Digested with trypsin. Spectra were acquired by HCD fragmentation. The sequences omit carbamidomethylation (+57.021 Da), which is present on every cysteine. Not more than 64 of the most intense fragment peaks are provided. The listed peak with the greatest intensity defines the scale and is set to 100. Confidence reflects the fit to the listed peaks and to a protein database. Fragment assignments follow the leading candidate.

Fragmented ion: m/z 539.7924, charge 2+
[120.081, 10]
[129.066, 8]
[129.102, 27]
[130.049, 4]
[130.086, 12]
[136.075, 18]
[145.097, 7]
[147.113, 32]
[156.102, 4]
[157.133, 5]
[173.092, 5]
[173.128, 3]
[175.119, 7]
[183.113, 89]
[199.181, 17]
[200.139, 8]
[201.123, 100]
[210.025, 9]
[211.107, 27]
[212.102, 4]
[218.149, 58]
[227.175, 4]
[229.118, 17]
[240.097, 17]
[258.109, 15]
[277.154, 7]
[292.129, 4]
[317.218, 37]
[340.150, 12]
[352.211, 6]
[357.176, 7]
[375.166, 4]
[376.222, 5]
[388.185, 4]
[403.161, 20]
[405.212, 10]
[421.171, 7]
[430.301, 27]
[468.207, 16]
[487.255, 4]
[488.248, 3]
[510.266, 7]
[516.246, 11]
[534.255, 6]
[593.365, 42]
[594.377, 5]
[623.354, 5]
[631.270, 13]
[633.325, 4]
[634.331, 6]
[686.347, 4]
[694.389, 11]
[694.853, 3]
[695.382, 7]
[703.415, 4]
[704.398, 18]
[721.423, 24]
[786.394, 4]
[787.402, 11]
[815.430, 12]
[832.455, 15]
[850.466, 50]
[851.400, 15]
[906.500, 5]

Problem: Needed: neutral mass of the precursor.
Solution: Subtract 1.00728 from the m/z and multiply the result by 2: 1077.570 Da.

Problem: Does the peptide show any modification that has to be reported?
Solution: No.

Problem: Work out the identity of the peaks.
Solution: 147.113 is y1 +K, 218.149 is y2 +A, 317.218 is y3 +V, 430.301 is y4 +L, 593.365 is y5 +Y, 721.423 is y6 +Q, 850.466 is y7 +E, 229.118 is b2 +EV, 129.102 is y1-H2O, 130.086 is y1-NH3, 200.139 is y2-H2O, 704.398 is y6-NH3, 832.455 is y7-H2O, 211.107 is b2-H2O, 340.150 is b3-H2O, 468.207 is b4-H2O, 631.270 is b5-H2O, 201.123 is a2, 240.097 is int EQ-H2O, 258.109 is int EQ, 277.154 is int YL, 292.129 is int QY, 357.176 is int VEQ, 376.222 is int YLV, 403.161 is int EQY-H2O, 405.212 is int QYL, 421.171 is int EQY, 534.255 is int EQYL, 136.075 is imm Y

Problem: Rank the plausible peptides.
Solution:
1. EVEQYLVAK: firm

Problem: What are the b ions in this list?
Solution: b2.

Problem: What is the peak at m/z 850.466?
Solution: At m/z 850.466 the ion is y7, which denotes the last 7 residues (EQYLVAK), charge 1+.

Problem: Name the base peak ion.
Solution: At m/z 201.123: a2, corresponding to the first 2 residues (EV), charge 1+, minus CO.

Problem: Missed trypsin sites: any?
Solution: Zero.